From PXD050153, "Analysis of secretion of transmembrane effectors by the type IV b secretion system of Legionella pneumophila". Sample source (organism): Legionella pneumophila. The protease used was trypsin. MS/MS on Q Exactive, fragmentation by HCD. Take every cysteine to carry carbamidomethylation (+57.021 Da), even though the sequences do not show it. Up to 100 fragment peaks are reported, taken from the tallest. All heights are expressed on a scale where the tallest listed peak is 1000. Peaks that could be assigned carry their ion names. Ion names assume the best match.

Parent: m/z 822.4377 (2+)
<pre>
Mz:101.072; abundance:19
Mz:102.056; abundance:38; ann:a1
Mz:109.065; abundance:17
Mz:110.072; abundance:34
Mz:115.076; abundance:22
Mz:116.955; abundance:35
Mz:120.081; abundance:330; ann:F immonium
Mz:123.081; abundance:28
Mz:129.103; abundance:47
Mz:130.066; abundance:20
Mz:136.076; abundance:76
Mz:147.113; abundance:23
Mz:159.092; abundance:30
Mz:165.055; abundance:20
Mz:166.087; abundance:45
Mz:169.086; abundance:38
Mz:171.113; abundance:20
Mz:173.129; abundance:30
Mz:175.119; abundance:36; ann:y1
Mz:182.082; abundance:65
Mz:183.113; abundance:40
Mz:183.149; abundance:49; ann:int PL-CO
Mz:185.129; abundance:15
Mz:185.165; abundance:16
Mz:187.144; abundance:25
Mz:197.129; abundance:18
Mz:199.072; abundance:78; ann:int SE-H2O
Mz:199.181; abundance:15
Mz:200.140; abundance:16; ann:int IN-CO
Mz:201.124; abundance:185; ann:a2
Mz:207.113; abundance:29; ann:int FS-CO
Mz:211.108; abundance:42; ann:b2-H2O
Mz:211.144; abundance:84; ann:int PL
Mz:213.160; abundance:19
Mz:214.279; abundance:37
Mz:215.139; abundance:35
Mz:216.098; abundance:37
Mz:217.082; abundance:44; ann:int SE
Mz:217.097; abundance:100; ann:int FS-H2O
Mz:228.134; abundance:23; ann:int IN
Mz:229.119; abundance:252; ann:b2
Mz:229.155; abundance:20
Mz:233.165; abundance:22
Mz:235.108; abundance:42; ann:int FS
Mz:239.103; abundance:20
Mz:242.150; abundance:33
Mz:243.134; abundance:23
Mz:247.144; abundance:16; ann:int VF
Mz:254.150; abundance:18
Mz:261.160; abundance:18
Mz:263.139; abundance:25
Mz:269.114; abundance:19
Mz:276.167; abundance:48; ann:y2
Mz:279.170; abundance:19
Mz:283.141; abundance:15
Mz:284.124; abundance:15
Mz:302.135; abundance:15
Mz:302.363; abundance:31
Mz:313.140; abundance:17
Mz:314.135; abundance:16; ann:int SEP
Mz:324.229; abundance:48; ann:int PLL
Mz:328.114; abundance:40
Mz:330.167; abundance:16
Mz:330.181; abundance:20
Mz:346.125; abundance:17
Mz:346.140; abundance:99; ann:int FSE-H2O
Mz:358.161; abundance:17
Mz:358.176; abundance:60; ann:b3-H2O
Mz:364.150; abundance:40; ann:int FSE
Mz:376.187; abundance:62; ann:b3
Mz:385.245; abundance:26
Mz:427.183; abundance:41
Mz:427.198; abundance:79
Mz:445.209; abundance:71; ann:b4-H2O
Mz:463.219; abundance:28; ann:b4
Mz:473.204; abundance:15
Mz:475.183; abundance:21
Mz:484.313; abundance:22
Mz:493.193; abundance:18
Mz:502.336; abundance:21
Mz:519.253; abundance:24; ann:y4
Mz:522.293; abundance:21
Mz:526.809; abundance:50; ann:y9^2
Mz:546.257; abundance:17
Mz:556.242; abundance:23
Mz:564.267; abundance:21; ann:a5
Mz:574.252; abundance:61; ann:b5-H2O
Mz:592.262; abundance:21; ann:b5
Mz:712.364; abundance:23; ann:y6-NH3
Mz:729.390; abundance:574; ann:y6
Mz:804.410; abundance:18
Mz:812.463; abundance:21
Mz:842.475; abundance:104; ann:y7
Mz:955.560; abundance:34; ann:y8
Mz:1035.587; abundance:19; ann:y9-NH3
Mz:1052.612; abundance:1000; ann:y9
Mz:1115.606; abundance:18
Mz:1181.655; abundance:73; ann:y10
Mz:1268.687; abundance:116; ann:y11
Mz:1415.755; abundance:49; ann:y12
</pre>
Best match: EVFSEPLLPINETR - 99%
Formula: C74H118N18O24 | Calculated mass: 1642.8566 Da | Precursor error: +2.6 ppm | Intensity explained: 71% | Protein match: Type 4 coupling protein DotL (dotL, Q5ZYC6)